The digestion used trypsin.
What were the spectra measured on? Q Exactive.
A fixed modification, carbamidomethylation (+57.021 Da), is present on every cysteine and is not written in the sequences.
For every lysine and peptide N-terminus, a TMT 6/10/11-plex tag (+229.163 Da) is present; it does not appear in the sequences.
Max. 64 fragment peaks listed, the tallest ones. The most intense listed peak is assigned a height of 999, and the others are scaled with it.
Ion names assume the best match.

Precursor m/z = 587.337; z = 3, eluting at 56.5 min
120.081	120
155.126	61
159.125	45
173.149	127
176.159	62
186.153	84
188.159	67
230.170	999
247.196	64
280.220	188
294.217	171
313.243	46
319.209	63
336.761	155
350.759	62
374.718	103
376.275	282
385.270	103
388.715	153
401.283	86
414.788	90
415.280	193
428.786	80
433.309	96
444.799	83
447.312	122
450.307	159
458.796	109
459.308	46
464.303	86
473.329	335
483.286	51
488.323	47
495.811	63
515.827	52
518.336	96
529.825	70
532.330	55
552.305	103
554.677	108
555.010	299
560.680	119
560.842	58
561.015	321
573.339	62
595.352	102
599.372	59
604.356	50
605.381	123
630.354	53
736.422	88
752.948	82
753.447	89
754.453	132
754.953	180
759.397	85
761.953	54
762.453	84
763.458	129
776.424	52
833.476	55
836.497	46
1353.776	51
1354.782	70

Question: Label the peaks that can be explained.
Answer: [(120.081, "imm F"), (230.170, "tag ion"), (294.217, "b1++"), (350.759, "b2++"), (376.275, "y1"), (415.280, "b3++"), (458.796, "b4++"), (473.329, "y2"), (532.330, "b5++"), (554.677, "precursor-H3PO4+++"), (560.842, "b6++"), (595.352, "b7-H3PO4++"), (599.372, "y4-H3PO4"), (833.476, "y6-H3PO4")]

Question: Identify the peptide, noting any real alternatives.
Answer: KIESFGS[+79.9663]PK
Posterior probability: 99%
Next best: n/a

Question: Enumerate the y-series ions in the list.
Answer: y1 and y2.

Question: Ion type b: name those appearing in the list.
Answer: b1, b2, b3, b4, b5 and b6.